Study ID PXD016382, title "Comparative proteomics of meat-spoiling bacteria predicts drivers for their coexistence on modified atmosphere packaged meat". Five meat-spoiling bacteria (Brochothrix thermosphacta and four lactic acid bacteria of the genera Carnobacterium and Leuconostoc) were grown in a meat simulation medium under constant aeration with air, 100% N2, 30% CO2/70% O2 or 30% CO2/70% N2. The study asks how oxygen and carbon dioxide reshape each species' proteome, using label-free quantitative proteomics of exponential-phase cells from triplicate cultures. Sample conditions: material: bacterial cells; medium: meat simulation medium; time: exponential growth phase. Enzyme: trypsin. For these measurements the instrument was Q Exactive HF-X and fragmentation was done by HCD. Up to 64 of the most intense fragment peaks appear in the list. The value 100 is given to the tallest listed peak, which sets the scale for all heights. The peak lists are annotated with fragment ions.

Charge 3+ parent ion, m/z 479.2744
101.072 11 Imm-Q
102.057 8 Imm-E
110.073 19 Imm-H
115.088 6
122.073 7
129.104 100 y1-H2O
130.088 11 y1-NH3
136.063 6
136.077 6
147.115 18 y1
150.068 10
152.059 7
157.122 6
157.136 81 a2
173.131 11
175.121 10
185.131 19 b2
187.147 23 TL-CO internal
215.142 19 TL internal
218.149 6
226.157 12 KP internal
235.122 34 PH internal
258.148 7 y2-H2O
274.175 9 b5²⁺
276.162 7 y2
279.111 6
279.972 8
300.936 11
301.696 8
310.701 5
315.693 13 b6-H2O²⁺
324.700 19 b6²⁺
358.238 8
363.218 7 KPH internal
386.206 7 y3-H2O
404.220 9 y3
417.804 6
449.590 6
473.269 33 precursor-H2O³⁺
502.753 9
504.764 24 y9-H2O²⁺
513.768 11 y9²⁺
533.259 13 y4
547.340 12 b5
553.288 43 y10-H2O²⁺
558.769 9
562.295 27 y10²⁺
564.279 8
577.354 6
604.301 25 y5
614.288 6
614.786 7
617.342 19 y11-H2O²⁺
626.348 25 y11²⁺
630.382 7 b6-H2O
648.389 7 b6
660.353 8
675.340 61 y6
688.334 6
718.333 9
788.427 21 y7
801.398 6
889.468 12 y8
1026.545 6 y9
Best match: ALKPHTLAAEQEK - 99%
Molecular formula: C63H106N18O20; Calculated monoisotopic mass: 1434.7831 Da; Explained intensity: 79%; Backbone bonds with an ion: 11 of 12; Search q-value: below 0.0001; Precursor neutral mass: 1434.801 Da; Order not shown by the fragments: A1-L2